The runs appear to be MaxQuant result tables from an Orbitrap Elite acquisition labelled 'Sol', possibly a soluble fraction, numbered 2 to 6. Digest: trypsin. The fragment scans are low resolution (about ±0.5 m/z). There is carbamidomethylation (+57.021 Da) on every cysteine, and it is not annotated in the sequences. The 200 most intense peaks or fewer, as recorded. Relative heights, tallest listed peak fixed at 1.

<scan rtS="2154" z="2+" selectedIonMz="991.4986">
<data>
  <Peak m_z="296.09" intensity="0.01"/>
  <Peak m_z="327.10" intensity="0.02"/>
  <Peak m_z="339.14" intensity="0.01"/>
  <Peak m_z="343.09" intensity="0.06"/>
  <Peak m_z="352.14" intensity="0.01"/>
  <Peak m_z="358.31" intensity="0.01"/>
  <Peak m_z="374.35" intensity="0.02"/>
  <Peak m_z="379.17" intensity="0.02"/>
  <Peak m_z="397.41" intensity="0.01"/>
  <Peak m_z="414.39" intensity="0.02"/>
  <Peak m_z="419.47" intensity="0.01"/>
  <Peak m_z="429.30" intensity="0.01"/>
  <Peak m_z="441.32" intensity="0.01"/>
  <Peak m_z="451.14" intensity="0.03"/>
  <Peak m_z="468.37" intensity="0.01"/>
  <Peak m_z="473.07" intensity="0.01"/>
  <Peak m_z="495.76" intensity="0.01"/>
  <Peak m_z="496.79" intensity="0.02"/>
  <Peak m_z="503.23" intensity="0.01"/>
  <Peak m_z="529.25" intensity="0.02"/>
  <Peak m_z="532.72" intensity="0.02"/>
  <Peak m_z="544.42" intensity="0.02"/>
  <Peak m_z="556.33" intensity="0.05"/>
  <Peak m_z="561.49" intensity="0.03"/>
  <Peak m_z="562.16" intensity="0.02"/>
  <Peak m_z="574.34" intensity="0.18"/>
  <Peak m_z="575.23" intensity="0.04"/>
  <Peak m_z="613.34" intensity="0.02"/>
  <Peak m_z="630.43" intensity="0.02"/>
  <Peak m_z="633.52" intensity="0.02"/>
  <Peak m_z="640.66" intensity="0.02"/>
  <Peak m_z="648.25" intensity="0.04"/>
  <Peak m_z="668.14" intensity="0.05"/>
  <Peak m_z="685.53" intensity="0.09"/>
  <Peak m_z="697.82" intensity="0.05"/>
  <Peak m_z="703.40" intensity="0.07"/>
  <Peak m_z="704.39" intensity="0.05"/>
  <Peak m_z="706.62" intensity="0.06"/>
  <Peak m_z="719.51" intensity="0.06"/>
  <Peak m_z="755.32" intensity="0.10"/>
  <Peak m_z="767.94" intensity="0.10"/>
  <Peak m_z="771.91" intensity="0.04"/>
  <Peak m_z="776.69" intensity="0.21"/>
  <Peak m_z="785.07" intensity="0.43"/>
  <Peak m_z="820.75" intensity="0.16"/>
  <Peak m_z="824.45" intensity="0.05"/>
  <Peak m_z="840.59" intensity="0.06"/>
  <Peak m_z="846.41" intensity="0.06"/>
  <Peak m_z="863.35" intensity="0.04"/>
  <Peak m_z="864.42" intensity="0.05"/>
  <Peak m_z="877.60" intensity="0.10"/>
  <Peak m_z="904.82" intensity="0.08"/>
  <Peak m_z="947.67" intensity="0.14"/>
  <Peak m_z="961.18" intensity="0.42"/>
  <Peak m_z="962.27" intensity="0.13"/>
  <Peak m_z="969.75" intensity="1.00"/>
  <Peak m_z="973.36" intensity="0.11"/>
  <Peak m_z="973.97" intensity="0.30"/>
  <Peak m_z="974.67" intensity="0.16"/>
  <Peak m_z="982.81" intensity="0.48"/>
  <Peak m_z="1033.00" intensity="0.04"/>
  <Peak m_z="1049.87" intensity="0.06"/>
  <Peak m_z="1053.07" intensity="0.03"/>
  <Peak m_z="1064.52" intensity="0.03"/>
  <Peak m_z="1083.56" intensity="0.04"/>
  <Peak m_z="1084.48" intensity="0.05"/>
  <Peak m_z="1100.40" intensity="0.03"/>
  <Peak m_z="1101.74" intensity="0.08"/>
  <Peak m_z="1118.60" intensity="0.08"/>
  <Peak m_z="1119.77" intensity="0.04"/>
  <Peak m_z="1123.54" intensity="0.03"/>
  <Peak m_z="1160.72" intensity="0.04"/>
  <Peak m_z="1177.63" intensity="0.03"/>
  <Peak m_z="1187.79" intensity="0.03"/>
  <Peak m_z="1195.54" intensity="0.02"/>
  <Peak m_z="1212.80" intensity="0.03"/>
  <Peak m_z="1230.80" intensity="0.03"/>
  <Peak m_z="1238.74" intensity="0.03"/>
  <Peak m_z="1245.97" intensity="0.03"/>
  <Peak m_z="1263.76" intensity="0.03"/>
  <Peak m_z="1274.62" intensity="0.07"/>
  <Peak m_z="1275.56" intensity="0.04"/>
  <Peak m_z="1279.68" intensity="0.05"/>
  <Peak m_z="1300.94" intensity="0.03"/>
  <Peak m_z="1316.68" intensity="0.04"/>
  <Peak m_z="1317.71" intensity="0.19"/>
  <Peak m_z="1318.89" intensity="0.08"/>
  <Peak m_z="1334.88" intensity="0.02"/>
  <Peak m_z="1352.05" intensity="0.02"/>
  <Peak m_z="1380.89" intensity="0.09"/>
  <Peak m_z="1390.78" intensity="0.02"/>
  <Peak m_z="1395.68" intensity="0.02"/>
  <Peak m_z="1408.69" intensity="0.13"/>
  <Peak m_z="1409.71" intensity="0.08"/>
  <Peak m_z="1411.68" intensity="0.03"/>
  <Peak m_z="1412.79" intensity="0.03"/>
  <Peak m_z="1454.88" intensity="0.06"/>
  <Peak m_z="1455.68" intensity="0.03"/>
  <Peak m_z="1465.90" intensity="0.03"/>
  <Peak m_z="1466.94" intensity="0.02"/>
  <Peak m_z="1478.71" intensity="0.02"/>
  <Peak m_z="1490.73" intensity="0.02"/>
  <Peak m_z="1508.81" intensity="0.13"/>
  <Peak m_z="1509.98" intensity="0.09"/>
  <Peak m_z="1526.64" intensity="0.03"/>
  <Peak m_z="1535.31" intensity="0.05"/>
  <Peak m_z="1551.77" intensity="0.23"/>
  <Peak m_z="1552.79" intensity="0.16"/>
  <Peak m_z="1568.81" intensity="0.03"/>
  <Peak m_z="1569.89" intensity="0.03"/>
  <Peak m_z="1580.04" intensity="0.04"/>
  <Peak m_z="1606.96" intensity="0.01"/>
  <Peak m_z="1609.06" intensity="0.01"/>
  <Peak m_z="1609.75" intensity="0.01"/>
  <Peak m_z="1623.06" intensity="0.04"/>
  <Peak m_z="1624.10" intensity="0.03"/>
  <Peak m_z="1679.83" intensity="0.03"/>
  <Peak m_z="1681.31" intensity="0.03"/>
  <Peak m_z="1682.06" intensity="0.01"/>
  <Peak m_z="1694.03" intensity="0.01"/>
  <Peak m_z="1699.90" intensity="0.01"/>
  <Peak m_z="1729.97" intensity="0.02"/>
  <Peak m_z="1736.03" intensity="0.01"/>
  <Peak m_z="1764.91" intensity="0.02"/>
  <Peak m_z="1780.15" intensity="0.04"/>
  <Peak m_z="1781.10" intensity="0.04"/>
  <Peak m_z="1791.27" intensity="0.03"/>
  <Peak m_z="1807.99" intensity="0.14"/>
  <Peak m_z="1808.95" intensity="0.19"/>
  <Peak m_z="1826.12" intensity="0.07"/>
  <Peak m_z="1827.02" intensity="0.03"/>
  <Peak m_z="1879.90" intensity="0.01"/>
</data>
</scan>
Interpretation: TQLAPHSEQMRESLAQR
Est. probability: 99%
Alternative assignments: n/a
Monoisotopic mass: 1980.9800 Da
Precursor error: +1.4 ppm
Intensity explained: 39%
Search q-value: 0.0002
Ion assignments:
574.34  y5
703.40  y6
1118.60  y9
1568.81  y13
785.07  y13(2+)
820.75  y14(2+)
343.09  b3
648.25  b6
864.42  b8
1123.54  b10
1279.68  b11
1408.69  b12
1679.83  b15
1807.99  b16
904.82  b16(2+)
556.33  y5-H2O
685.53  y6-H2O
1316.68  y11-H2O
1317.71  y11-NH3
1551.77  y13-NH3
846.41  b8-H2O
974.67  b9-H2O
1390.78  b12-H2O
1478.71  b13-NH3
982.81  precursor-H2O(2+)
575.23  y5 iso1
1119.77  y9 iso1
1318.89  y11-NH3 iso1
1409.71  b12 iso1
1552.79  y13-NH3 iso1
1569.89  y13 iso1
1808.95  b16 iso1